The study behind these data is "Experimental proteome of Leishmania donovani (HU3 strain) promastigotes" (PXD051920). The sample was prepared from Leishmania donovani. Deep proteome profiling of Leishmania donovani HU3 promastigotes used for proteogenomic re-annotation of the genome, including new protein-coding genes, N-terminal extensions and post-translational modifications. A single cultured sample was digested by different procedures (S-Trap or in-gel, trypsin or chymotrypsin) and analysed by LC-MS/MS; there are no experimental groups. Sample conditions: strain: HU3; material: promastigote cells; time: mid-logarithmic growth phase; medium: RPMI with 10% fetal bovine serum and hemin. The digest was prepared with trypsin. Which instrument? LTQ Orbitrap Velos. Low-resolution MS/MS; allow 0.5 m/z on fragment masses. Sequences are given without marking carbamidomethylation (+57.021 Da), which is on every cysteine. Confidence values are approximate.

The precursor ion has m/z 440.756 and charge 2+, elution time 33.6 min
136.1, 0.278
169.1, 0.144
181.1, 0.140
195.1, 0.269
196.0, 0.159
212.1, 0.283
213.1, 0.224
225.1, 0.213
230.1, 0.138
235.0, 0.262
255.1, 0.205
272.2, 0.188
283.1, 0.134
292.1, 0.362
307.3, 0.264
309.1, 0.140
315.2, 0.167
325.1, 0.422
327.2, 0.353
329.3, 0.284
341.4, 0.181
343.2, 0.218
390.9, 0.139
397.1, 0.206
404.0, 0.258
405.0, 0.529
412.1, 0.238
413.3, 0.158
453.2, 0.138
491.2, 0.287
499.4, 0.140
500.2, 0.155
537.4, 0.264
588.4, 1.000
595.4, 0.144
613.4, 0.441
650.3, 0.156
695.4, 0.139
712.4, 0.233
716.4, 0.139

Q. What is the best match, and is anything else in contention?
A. APVNAVGPR (confidence 99%)

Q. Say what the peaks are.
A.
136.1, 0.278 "n/a"
169.1, 0.144 "b2"
181.1, 0.140 "n/a"
195.1, 0.269 "n/a"
196.0, 0.159 "n/a"
212.1, 0.283 "n/a"
213.1, 0.224 "n/a"
225.1, 0.213 "n/a"
230.1, 0.138 "n/a"
235.0, 0.262 "n/a"
255.1, 0.205 "y2-NH3"
272.2, 0.188 "y2"
283.1, 0.134 "n/a"
292.1, 0.362 "n/a"
307.3, 0.264 "y6++"
309.1, 0.140 "n/a"
315.2, 0.167 "n/a"
325.1, 0.422 "n/a"
327.2, 0.353 "n/a"
329.3, 0.284 "y3"
341.4, 0.181 "n/a"
343.2, 0.218 "n/a"
390.9, 0.139 "n/a"
397.1, 0.206 "n/a"
404.0, 0.258 "n/a"
405.0, 0.529 "n/a"
412.1, 0.238 "n/a"
413.3, 0.158 "n/a"
453.2, 0.138 "b5"
491.2, 0.287 "n/a"
499.4, 0.140 "y5"
500.2, 0.155 "n/a"
537.4, 0.264 "n/a"
588.4, 1.000 "n/a"
595.4, 0.144 "n/a"
613.4, 0.441 "y6"
650.3, 0.156 "n/a"
695.4, 0.139 "y7-NH3"
712.4, 0.233 "y7"
716.4, 0.139 "n/a"

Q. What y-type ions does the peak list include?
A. y2, y3, y5, y6 and y7.

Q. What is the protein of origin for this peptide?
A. Endonuclease/Exonuclease/phosphatase family protein (CGC20_0625, A0A504XN44), residues 115 to 123; number of other genes with the same peptide: 2.

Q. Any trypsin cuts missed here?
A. There are none.

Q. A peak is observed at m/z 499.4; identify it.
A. Ion y5 is the peak at m/z 499.4: the last 5 residues (AVGPR), charge 1+.